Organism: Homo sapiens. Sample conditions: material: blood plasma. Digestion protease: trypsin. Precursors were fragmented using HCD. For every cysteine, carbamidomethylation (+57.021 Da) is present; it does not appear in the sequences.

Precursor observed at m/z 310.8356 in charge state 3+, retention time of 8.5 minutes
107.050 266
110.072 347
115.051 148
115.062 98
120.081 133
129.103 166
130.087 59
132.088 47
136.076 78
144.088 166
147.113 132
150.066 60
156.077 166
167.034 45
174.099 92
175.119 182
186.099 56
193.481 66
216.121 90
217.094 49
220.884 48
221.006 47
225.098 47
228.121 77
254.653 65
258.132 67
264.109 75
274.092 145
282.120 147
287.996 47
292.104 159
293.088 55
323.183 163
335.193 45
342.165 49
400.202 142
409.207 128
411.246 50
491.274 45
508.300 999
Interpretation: LGN[+0.9840]HPVHR
Chance of being right: 99%
Other candidates: none
Theoretical neutral mass: 929.4831 Da
Precursor mass error: +2.0 ppm
Intensity explained: 39%
Backbone bonds with an ion: 5 of 7
Neutral mass: 929.485 Da
Annotation:
mz,ion
110.07,immonium H
175.12,y1
254.65,y4^2
323.18,y5^2
409.21,y7^2
411.25,y3
491.27,y4-NH3
508.30,y4